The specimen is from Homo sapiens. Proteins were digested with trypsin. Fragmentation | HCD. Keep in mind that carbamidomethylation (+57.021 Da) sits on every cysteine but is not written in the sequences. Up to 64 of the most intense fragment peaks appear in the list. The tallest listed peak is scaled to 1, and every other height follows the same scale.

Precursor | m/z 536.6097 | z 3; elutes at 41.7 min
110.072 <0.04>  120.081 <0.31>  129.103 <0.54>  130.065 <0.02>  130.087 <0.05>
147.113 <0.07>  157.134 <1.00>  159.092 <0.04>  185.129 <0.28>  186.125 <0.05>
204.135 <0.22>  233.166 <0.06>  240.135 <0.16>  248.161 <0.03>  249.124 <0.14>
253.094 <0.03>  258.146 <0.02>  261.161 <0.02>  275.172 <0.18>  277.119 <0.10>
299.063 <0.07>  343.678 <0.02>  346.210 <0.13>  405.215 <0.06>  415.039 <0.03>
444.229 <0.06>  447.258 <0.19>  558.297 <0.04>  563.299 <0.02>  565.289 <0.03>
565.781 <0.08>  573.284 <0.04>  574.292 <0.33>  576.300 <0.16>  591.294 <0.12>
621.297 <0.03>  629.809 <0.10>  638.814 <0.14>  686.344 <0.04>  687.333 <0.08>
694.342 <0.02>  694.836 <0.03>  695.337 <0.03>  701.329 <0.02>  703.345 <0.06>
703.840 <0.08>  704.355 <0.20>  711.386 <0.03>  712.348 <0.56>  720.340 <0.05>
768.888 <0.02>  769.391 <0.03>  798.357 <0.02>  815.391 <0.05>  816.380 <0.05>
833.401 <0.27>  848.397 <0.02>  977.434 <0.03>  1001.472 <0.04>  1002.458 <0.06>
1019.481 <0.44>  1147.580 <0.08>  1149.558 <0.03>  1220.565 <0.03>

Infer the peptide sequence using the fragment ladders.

The 3+ precursor ion, m/z 536.6097, has neutral mass 1606.807 Da.

y ions: C-terminus first, starting mass water plus a proton (19.018):
y1 147.113: +128.095 = K
y2 204.135: +57.022 = G
y3 275.172: +71.037 = A
y4 346.210: +71.038 = A
y5 447.258: +101.048 = T
y6 576.300: +129.042 = E
y7 704.355: +128.055 = Q
y8 833.401: +129.046 = E
y9 1019.481: +186.080 = W
y10 1147.580: +128.099 = K
From the last y ion to the intact peptide (MH+): 460.23 = residues not identified by this step

Together the steps give <gap 460.23>KWEQETAAGK, with each open stretch written as its mass.

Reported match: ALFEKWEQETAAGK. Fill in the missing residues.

Gap 460.23 -> ALFE (460.232)
Calculated mass 1606.799 Da; observed 1606.807 Da.

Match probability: 99%
Annotated peaks: 120.081: Imm-F, 129.103: y1-H2O, 130.087: y1-NH3, 147.113: y1, 157.134: a2, 159.092: Imm-W, 185.129: b2, 186.125: y2-H2O, 204.135: y2, 233.166: internal LF-CO, 249.124: internal FE-CO, 258.146: y3-NH3, 261.161: internal LF, 275.172: y3, 277.119: internal FE, 343.678: y7-H2O(2+), 346.210: y4, 405.215: internal FEK, 447.258: y5, 565.289: y10-H2O(2+), 565.781: y10-NH3(2+), 574.292: y10(2+), 576.300: y6, 591.294: internal FEKW, 629.809: y11-H2O(2+), 638.814: y11(2+), 686.344: y7-H2O, 687.333: y7-NH3, 703.345: y12-H2O(2+), 703.840: y12-NH3(2+), 704.355: y7, 712.348: y12(2+), 768.888: y13(2+), 769.391: y13(2+) iso1, 815.391: y8-H2O, 816.380: y8-NH3, 833.401: y8, 1001.472: y9-H2O, 1002.458: y9-NH3, 1019.481: y9, 1147.580: y10